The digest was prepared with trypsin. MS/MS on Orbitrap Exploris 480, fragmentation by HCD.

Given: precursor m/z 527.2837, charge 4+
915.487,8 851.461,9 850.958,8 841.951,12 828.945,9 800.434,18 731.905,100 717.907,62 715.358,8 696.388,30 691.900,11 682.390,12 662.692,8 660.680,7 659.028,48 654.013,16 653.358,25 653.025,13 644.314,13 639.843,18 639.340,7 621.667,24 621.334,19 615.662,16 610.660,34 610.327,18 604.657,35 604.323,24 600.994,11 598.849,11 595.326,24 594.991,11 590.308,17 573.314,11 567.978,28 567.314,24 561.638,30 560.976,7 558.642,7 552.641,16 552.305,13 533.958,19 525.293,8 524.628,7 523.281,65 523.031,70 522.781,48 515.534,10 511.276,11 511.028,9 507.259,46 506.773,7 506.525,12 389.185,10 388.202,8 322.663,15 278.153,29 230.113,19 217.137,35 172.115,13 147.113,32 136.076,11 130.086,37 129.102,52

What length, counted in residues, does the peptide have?
Length: 17 residues.

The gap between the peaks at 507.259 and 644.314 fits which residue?
For a gap of 137.055, the match is histidine (H), with residue mass 137.059.

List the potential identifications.
MIRYC[+57.0215]SVIRVIAHTQMK, probability 99%

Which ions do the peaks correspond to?
147.11 y1, 278.15 y2, 507.26 y4, 644.31 y5, 322.66 y5++, 715.36 y6, 598.85 y10++, 691.90 y12++, 621.33 y15+++, 659.03 y16+++, 590.31 b9++, 639.84 b10++, 696.39 b11++, 731.91 b12++, 800.43 b13++, 533.96 b13+++, 850.96 b14++, 610.33 b15+++, 654.01 b16+++, 129.10 y1-H2O, 130.09 y1-NH3, 388.20 y3-H2O, 389.19 y3-NH3, 841.95 b14-H2O++, 217.14 a2, 522.78 prec-H2O++++, 523.03 prec-NH3++++, 230.11 TQ internal, 136.08 imm Y, 523.28 prec-NH3++++ isotope, 610.66 b15+++ isotope, 621.67 y15+++ isotope, 851.46 b14++ isotope

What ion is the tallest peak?
The signal at m/z 731.905 is annotated b12++: the first 12 residues (MIRYCSVIRVIA), charge 2+.

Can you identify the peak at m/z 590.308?
It is b9++ at m/z 590.308: the first 9 residues (MIRYCSVIR), charge 2+.